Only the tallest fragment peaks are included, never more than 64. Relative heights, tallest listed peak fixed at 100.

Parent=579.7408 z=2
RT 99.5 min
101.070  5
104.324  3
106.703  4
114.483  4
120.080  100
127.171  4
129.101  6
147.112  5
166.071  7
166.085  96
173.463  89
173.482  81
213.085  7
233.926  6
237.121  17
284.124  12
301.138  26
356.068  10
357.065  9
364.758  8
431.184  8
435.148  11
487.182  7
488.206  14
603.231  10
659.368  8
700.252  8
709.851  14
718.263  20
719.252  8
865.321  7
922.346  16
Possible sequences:
- DPAFGDDFGAF: confident, 99%
Formula: C54H67N11O18; Calculated monoisotopic mass: 1157.4666 Da; Intensity explained: 52%; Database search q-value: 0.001; Protein: Fibrinogen alpha chain (H4Q32_005523, A0ABQ8N0W6); Residues: 426-436; Cleavage: one end was not made by the enzyme
Fragment matches: 120.080: F immonium | 166.085: y(1) | 718.263: b(7) | 237.121: y(2) | 922.346: b(9) | 488.206: b(5) | 284.124: b(3) | 435.148: int(FGDD) | 603.231: b(6) | 431.184: b(4) | 700.252: b(7)-H2O | 213.085: b(2) | 865.321: b(8)

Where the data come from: This sample is of Labeo rohita origin. The sample: material: intestine tissue; treatment: vehicle (PBS injection); time: 48 hours post infection. The digesting enzyme was trypsin. The measurements used Orbitrap Fusion as the mass spectrometer and HCD for fragmentation.